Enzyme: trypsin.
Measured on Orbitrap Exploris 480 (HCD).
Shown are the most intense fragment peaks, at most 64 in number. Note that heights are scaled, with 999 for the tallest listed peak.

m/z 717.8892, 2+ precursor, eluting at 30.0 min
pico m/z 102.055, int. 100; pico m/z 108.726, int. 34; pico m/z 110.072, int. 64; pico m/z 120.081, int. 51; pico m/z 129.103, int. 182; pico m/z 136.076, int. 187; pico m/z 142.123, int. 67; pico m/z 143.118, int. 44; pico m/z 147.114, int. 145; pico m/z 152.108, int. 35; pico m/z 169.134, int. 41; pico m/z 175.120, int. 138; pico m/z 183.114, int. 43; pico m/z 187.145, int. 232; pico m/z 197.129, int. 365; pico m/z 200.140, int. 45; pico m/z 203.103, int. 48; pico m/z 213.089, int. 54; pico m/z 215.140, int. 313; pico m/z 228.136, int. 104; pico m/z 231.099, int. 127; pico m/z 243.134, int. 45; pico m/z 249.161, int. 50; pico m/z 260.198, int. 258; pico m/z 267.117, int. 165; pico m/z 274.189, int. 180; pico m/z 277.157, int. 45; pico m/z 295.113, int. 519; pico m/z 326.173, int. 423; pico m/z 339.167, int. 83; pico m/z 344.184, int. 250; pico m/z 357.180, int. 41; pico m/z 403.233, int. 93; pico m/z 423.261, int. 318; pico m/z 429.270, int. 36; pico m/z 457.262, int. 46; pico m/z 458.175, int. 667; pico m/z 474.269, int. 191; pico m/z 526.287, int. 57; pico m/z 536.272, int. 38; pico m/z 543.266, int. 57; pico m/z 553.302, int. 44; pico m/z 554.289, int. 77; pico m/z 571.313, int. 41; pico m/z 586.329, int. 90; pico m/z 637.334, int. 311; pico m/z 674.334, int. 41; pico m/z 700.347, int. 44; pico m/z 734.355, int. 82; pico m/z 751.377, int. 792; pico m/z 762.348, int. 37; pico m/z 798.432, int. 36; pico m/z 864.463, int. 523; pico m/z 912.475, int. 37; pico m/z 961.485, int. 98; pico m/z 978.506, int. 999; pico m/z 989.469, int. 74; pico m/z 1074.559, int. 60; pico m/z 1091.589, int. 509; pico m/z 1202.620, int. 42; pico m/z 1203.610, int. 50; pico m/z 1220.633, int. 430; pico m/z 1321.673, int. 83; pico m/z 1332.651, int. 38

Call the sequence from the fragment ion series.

In neutral form, the 2+ precursor at m/z 717.8892 has a mass of 1433.764 Da.

Reading from the C-terminal end, the y series starts at water plus a proton (19.018):
y1 175.120: +156.102 = R
y2 274.189: +99.069 = V
y3 403.233: +129.044 = E
y4 474.269: +71.036 = A
y5 637.334: +163.065 = Y
y6 751.377: +114.043 = N
y7 864.463: +113.086 = L/I
y8 978.506: +114.043 = N
y9 1091.589: +113.083 = L/I
y10 1220.633: +129.044 = E
y11 1321.673: +101.040 = T
From the last y ion to the whole peptide (MH+): 113.10 = L/I

Starting from a proton (1.007), the b series reads from the N-terminus:
b2 215.140: +214.133 = maybe L/I + T; order not shown
b3 344.184: +129.044 = E
b5 571.313: +227.129 = maybe A + R, or L/I + N, or Q + V; order not shown
b7 798.432: +227.119 = maybe A + R, or L/I + N, or Q + V; order not shown

matched_peptide = LTELNLNYAEVR; calculated_mass = 1433.751 Da. The ladders do not distinguish L from I.

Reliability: very strong, 99%
Explained peaks: y1 (175.12), y2 (274.19), y3 (403.23), y4 (474.27), y5 (637.33), y6 (751.38), y7 (864.46), y8 (978.51), y9 (1091.59), y10 (1220.63), y11 (1321.67), b2 (215.14), b3 (344.18), b5 (571.31), b7 (798.43), y6-NH3 (734.36), y9-NH3 (1074.56), y10-H2O (1202.62), y10-NH3 (1203.61), b2-H2O (197.13), b3-H2O (326.17), b5-H2O (553.30), b5-NH3 (554.29), a2 (187.15), int. LN-CO (200.14), int. TE-CO (203.10), int. TE-H2O (213.09), int. LN (228.14), int. TE (231.10), int. EL (243.13), int. ELN-H2O (339.17), int. ELN (357.18), E immonium (102.06), Y immonium (136.08)